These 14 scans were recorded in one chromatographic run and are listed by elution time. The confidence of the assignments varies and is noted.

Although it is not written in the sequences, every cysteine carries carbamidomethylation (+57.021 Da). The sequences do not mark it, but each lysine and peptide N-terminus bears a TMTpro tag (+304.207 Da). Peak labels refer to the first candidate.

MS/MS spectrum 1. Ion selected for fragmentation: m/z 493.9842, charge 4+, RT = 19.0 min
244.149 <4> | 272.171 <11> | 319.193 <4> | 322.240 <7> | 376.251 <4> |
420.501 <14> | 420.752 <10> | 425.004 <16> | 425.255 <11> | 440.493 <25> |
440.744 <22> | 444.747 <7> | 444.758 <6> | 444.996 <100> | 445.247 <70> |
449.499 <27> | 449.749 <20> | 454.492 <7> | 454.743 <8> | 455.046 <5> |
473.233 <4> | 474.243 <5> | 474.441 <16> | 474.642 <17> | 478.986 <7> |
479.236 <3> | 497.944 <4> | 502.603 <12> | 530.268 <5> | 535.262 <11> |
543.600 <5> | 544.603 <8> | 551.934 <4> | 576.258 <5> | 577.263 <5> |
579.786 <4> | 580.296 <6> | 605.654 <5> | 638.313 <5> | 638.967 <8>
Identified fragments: no assignments
Putative peptide: no confident match

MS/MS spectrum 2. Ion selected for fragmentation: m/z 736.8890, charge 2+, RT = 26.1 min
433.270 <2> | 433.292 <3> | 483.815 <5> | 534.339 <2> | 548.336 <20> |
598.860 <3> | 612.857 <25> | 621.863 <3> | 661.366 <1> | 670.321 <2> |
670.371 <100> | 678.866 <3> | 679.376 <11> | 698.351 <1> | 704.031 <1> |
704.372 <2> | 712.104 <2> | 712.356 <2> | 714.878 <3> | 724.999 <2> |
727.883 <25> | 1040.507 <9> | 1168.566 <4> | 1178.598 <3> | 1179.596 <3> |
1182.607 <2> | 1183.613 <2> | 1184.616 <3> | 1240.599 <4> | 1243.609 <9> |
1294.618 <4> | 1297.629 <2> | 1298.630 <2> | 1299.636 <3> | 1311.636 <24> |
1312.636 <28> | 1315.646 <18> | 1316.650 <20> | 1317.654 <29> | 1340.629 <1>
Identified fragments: 1040.507 y6 | 433.270 b1 | 548.336 b4^2 | 612.857 b5^2 | 670.371 b6^2 | 661.366 b6-H2O^2 | 727.883 precursor-H2O^2
Putative peptide: QKTEEDD (0.35); or something else (0.65)

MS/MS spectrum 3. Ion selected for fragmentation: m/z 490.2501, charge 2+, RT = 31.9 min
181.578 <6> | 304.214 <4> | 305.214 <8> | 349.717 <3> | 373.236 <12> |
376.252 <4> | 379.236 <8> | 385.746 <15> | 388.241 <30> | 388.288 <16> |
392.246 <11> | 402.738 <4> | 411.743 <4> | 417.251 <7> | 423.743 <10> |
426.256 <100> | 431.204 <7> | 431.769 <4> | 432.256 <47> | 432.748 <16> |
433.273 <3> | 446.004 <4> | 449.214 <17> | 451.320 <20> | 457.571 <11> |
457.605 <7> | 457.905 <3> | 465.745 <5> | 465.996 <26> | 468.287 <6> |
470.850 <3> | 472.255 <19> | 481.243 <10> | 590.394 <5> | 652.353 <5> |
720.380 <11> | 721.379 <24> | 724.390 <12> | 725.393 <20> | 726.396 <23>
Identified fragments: no assignments
Putative peptide: unknown

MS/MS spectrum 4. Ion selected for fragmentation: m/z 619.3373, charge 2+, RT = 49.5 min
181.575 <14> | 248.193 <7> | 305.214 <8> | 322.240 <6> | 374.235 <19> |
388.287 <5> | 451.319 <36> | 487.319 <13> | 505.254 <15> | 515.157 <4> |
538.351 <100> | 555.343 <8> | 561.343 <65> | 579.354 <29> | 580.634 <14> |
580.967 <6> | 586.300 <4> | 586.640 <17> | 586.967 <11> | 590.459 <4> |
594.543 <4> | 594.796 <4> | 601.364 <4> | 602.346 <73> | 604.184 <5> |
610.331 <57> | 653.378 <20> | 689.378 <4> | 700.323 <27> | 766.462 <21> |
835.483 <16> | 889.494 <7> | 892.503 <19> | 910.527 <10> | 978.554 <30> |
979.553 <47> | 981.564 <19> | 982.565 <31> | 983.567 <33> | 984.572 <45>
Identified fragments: no assignments
Putative peptide: not identified

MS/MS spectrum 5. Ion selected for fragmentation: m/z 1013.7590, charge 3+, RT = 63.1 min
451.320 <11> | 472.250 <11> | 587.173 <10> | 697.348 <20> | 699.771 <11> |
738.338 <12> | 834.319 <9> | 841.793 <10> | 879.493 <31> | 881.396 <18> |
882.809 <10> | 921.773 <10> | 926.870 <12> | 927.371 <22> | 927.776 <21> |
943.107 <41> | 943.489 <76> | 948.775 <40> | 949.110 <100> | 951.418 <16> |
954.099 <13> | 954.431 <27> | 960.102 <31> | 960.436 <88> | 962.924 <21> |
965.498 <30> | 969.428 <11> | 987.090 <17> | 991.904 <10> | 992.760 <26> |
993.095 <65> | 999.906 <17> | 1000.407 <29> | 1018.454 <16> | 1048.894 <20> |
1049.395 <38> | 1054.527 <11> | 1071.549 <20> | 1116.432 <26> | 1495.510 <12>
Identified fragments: no assignments
Putative peptide: no confident match

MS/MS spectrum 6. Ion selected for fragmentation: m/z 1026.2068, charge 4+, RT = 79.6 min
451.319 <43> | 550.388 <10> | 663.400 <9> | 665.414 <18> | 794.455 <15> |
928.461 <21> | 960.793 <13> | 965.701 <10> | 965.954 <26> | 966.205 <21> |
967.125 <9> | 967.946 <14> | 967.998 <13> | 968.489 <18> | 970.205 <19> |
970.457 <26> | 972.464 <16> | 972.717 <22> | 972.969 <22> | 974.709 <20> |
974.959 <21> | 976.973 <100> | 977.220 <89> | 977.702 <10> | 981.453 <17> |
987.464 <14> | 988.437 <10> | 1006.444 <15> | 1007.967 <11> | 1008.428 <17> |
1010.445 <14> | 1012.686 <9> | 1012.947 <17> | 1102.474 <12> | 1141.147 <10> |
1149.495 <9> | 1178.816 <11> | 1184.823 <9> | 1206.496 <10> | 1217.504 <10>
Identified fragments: no assignments
Putative peptide: none found

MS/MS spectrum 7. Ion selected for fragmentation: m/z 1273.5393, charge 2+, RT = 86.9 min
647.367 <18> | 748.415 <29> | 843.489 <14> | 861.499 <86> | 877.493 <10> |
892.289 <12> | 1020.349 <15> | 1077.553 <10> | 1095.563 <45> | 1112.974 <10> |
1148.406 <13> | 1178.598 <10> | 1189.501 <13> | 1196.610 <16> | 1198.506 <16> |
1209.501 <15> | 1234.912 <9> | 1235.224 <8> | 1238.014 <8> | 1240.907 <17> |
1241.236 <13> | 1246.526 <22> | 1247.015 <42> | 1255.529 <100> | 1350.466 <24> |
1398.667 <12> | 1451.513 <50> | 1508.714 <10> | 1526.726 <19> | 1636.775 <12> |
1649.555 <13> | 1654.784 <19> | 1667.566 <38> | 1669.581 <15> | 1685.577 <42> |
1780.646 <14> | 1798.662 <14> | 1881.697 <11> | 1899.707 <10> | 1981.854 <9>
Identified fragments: no assignments
Putative peptide: unidentified

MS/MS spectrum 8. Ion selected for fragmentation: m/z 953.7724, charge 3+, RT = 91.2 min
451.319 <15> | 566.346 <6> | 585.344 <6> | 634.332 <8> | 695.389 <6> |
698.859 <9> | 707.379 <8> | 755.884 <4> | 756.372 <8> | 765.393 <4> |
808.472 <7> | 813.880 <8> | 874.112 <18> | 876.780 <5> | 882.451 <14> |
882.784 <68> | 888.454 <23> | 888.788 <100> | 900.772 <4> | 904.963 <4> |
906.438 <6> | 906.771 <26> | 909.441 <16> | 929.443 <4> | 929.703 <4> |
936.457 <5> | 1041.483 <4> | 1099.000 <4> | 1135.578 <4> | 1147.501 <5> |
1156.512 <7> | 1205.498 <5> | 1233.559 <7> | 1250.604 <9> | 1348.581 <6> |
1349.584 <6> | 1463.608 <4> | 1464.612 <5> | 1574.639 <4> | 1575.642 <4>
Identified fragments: 451.319 y1 | 566.346 y2 | 695.389 y3 | 1147.501 b15^2 | 765.393 b10-H3PO4^2
Putative peptide: YS[Phospho]RNDLHLEDIQT[Phospho]DEDK (0.30); or Y[Phospho]SRNDLHLEDIQT[Phospho]DEDK (0.20); or Y[Phospho]S[Phospho]RNDLHLEDIQTDEDK (0.05); or something else (0.45)
The site of the modification is ambiguous.

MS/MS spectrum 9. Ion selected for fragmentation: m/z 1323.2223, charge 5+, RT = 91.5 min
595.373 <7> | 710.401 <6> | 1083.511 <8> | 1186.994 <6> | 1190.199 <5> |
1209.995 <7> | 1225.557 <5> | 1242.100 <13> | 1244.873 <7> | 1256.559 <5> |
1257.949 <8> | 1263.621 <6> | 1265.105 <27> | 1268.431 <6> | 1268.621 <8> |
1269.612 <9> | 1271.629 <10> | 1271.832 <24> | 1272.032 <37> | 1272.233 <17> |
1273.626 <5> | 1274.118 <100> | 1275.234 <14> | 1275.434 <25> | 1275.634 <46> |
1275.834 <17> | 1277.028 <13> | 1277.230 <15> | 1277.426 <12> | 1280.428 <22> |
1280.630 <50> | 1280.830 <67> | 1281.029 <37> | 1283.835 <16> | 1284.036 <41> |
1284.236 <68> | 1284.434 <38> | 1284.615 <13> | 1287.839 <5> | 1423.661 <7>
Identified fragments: no assignments
Putative peptide: no confident match

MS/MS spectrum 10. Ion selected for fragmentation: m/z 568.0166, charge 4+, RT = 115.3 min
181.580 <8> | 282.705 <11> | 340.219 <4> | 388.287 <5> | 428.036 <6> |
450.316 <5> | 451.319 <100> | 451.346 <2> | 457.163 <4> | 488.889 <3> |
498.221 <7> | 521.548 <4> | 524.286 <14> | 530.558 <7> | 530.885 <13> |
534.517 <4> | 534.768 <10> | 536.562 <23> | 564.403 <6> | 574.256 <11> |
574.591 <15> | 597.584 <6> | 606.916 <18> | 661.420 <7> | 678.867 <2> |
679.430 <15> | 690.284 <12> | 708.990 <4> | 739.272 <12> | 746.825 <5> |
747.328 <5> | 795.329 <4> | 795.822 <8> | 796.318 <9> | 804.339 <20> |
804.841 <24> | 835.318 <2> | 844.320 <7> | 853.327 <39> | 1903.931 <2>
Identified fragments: 451.319 y1 | 564.403 y2 | 282.705 y2^2 | 679.430 y3 | 340.219 y3^2 | 661.420 y3-H2O
Putative peptide: DGLWGFS[Phospho]S[Phospho]EFDIK (0.65); or something else (0.35)

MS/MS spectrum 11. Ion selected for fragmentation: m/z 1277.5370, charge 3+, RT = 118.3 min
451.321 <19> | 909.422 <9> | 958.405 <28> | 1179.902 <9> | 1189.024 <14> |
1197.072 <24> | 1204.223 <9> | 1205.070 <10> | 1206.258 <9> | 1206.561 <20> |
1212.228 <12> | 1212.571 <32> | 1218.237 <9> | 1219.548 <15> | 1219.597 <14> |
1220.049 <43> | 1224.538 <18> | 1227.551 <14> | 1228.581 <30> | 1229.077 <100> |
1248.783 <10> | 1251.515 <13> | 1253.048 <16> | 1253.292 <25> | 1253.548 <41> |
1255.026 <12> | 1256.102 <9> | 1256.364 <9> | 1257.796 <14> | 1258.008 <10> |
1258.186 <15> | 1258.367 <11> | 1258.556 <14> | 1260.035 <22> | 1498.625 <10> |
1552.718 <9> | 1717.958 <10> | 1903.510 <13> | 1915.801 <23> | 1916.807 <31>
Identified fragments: no assignments
Putative peptide: no peptide assigned

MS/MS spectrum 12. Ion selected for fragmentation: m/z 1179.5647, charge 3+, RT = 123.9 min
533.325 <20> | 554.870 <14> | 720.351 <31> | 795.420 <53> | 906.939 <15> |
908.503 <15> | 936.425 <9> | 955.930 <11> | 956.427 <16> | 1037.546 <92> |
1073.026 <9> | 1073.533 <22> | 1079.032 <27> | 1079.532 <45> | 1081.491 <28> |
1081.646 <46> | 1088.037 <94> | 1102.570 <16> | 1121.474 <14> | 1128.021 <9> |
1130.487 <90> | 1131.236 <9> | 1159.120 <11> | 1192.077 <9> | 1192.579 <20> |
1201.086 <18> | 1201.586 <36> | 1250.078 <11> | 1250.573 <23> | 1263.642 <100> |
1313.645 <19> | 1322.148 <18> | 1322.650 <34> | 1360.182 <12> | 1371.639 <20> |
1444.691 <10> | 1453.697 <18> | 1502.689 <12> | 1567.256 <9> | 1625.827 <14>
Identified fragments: no assignments
Putative peptide: unassigned

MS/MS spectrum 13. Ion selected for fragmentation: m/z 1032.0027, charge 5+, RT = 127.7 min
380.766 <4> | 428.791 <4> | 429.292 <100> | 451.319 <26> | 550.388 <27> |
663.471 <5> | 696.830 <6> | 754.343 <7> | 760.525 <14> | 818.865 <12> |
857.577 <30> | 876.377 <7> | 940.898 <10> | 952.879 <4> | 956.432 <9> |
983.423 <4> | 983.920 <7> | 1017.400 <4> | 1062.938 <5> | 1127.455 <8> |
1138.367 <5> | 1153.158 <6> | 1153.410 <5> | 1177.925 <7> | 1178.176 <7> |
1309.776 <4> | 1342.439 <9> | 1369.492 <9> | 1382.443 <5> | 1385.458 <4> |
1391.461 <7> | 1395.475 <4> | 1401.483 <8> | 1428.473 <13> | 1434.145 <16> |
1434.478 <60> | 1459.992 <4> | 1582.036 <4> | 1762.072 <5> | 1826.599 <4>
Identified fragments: no assignments
Putative peptide: unidentified

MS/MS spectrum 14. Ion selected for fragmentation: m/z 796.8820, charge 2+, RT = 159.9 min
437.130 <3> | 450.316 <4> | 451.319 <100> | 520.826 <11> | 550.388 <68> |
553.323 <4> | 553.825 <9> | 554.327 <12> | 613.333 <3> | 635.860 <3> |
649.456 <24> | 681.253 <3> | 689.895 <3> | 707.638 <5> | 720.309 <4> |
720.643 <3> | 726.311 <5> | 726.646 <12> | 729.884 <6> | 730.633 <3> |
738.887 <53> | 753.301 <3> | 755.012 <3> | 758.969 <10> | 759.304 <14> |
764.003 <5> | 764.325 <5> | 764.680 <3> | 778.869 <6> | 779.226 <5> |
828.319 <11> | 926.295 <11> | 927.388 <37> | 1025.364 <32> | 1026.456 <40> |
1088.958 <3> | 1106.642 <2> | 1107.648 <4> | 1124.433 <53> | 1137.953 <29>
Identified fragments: no assignments
Putative peptide: unknown

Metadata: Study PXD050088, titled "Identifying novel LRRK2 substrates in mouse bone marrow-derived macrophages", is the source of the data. The sample comes from Mus musculus. The study asks how the Parkinson's disease-linked LRRK2 G2019S variant, and a kinase-dead D1994A mutant, change LRRK2 substrate phosphorylation in mouse bone marrow-derived macrophages after lysosomal damage. Wild-type and mutant macrophages, untreated or treated with LLOMe, were compared by TMTpro 16-plex proteomics and phosphoproteomics with four replicates per condition. Experimental condition: material: bone marrow-derived macrophages. Digestion protease: trypsin. Fragment spectra were generated by CID and measured on Orbitrap Eclipse.